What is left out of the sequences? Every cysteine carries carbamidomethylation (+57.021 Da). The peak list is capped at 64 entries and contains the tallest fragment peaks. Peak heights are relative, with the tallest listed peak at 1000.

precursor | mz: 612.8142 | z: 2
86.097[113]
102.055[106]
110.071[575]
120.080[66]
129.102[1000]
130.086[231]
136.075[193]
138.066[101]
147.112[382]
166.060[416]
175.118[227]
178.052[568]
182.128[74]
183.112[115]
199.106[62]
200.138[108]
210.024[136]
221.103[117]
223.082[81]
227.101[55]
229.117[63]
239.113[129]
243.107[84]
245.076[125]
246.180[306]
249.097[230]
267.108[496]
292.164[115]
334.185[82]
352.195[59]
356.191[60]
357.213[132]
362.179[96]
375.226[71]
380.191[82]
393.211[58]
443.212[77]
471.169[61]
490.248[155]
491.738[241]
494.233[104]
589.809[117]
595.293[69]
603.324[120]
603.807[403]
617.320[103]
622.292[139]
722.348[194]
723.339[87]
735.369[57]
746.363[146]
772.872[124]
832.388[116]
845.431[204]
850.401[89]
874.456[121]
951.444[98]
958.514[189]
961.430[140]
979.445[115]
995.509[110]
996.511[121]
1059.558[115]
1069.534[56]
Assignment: [Formyl]-HTLNQIDEVK - 0.85
Calculated monoisotopic mass: 1223.6146 Da
Backbone bonds with an ion: 9 of 9
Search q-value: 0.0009
Protein: Alpha-2-HS-glycoprotein (AHSG, P02765)
Organism: Homo sapiens
Measured neutral mass: 1223.614 Da
Fragment assignments: 129.102 = y1-H2O+, 110.071 = immonium H, 267.108 = b2+, 166.060 = b1+, 603.807 = precursor-H2O++, 147.112 = y1+, 246.180 = y2+, 130.086 = y1-NH3+, 249.097 = b2-H2O+, 845.431 = y7+, 958.514 = y8+, 490.248 = y4+, 961.430 = b8-H2O+, 622.292 = b5+, 357.213 = y3-H2O+, 239.113 = a2+, 245.076 = internal DE, 832.388 = b7-H2O+, 979.445 = b8+, 1059.558 = y9+, 86.097 = immonium L/I, 102.055 = immonium E, 494.233 = b4+, 138.066 = a1+, 951.444 = a8+, 362.179 = b3-H2O+, 850.401 = b7+, 243.107 = internal NQ, 380.191 = b3+, 375.226 = y3+, 229.117 = internal ID, 356.191 = internal LNQ, 352.195 = a3+, 735.369 = b6+

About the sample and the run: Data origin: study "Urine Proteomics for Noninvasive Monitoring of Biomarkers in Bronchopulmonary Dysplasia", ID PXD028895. Material from Homo sapiens was analysed. Proteolysis was carried out with trypsin. Setup: Q Exactive, HCD.